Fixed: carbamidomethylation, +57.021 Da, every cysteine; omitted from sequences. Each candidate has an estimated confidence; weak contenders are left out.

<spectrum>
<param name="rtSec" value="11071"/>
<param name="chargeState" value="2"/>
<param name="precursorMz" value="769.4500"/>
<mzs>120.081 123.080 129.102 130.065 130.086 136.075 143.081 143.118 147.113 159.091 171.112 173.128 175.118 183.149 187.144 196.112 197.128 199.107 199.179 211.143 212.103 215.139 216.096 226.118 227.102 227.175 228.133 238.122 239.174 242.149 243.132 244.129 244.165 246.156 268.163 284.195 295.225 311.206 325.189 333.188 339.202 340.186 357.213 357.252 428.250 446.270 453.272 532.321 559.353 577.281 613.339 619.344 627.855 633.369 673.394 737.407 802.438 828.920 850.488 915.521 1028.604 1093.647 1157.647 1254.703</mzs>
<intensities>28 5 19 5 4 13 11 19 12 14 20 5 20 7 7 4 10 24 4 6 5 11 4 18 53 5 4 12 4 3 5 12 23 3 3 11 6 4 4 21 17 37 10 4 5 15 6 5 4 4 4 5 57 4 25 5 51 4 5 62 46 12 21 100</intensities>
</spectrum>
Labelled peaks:
m/z 143.12: a2
m/z 171.11: b2
m/z 175.12: y1
m/z 183.15: LP-CO internal
m/z 199.11: PQ[Deamidated]-CO internal
m/z 199.18: LL-CO internal
m/z 211.14: LP internal
m/z 215.14: Q[Deamidated]I-CO internal
m/z 227.10: PQ[Deamidated] internal
m/z 227.18: LL internal
m/z 228.13: NL internal
m/z 243.13: Q[Deamidated]I internal
m/z 246.16: y2
m/z 284.20: b3
m/z 333.19: y3
m/z 340.19: LPQ[Deamidated] internal
m/z 428.25: NLLS internal
m/z 446.27: y4
m/z 453.27: LLPQ[Deamidated] internal
m/z 559.35: y5
m/z 619.34: y11-NH3 2+
m/z 627.86: y11 2+
m/z 673.39: y6
m/z 802.44: y7
m/z 915.52: y8
m/z 1028.60: y9
m/z 1157.65: y10
m/z 1254.70: y11
Best candidate: GLLPQ[Deamidated]ILENLLSAR, very strong
Modifications: deamidation on Q5; Calculated mass: 1536.8875 Da; Mass error: -1.4 ppm; Bond coverage: 12 of 13; Source protein: DNA polymerase delta catalytic subunit (POLD1, P28340); Position in protein: 654-667; Taxon: Homo sapiens; Residues whose order the peaks leave open: G1-L2

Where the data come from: Material from Homo sapiens was analysed. Digestion protease: trypsin. The experiment used HCD for fragmentation.